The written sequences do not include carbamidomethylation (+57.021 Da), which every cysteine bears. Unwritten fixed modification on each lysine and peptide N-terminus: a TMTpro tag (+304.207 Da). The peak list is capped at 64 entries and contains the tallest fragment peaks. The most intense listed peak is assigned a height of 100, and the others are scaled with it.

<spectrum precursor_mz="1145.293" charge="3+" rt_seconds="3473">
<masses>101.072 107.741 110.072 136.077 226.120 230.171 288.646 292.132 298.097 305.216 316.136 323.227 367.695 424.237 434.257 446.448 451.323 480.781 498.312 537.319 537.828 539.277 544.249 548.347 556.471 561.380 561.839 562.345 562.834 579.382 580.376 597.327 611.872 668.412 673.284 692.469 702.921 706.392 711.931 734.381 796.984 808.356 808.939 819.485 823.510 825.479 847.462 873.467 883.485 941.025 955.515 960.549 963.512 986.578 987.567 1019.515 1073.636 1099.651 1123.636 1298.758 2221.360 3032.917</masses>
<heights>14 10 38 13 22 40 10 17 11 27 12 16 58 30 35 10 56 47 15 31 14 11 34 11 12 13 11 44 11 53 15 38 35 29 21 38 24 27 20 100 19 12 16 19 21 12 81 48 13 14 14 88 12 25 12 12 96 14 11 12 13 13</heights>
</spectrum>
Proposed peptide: EYHILLPMSLDEYQVAQLYMIQK (99%)
PTMs: only the fixed ones; Molecular formula: C146[13C]14H251N31[15N]4O43S2; Share of listed intensity explained: 67%; Backbone bonds with an ion: 15 of 22; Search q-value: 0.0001; From protein: Membrane-associated phosphatidylinositol transfer protein 1 (Pitpnm1, O35954); Precursor neutral mass: 3432.857 Da; Order taken from the database: P7-D11, Y13-V15, A16-Q17
Ions assigned:
  451.323 y1
  579.382 y2
  692.469 y3
  823.510 y4
  986.578 y5
  1099.651 y6
  1298.758 y8
  434.257 b1
  597.327 b2
  734.381 b3
  367.695 b3(2+)
  847.462 b4
  424.237 b4(2+)
  960.549 b5
  480.781 b5(2+)
  1073.636 b6
  537.319 b6(2+)
  808.939 b11(2+)
  873.467 b12(2+)
  562.345 y2-NH3
  706.392 a3
  292.132 int. YQ
  316.136 int. PMS
  544.249 int. PMSLD
  101.072 imm. Q
  110.072 imm. H
  136.077 imm. Y
  305.216 tag ion

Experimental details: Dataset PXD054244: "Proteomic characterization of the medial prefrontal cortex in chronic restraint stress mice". The biological material was derived from Mus musculus. Digestion of the proteins employed trypsin. Analysis was carried out on Orbitrap Fusion Lumos.